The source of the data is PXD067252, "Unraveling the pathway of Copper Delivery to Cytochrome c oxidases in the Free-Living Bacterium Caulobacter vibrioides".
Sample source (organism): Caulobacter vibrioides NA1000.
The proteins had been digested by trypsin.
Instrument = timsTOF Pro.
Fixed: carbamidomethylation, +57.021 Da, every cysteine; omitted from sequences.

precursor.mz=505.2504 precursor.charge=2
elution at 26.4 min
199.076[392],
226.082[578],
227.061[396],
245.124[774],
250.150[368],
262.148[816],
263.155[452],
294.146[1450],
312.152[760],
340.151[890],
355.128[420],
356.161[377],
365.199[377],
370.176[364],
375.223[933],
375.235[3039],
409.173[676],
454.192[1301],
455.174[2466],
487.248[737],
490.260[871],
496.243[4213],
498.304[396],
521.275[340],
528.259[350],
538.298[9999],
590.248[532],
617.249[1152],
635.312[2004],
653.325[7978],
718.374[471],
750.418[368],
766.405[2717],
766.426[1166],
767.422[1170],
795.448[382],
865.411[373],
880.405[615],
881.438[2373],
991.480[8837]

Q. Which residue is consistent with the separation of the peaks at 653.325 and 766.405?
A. The residue matching the gap of 113.080 is leucine or isoleucine (L/I), residue mass 113.084.

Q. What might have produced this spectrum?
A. QDIDYLSR
Chance of being right: 0.99

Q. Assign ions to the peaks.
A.
226.082,b2-18
245.124,y2-17
262.148,y2
340.151,b3-17
375.235,y3
454.192,b4-18
455.174,b4-17
496.243,prec-18(2+)
521.275,y4-17
538.298,y4
617.249,b5-18
635.312,y5-18
653.325,y5
766.405,y6
881.438,y7

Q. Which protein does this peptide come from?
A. Carboxypeptidase S1 (CCNA_03531, A0A0H3CDB9), residues 187 to 194.